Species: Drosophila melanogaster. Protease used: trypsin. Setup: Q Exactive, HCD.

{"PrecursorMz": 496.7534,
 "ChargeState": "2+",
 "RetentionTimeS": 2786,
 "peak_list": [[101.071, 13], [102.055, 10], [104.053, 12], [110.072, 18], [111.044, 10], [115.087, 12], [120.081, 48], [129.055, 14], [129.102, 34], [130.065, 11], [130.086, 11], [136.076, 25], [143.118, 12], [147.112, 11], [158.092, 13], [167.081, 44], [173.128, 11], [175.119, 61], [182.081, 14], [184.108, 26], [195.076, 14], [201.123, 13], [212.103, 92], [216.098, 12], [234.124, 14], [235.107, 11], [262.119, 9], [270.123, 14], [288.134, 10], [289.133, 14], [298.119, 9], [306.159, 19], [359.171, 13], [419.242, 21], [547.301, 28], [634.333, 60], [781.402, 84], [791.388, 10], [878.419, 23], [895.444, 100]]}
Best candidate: PNFSQIMR
Estimated confidence: 99%
Modified residues: none
Chemical formula: C43H69N13O12S
Monoisotopic mass: 991.4909 Da
Source protein: Kinesin heavy chain 73, isoform E (Khc-73, A0A0B4KFR5)
Location: 1362-1369
Protein's organism: Drosophila melanogaster
Order taken from the database: none
Assigned peaks: 101.071 = immonium Q; 104.053 = immonium M; 120.081 = immonium F; 158.092 = y1-NH3; 175.119 = y1; 184.108 = a2; 195.076 = b2-NH3; 212.103 = b2; 216.098 = int. SQ; 234.124 = int. NF-CO; 235.107 = int. FS; 262.119 = int. NF; 289.133 = y2-NH3; 306.159 = y2; 359.171 = b3; 419.242 = y3; 547.301 = y4; 634.333 = y5; 781.402 = y6; 878.419 = y7-NH3; 895.444 = y7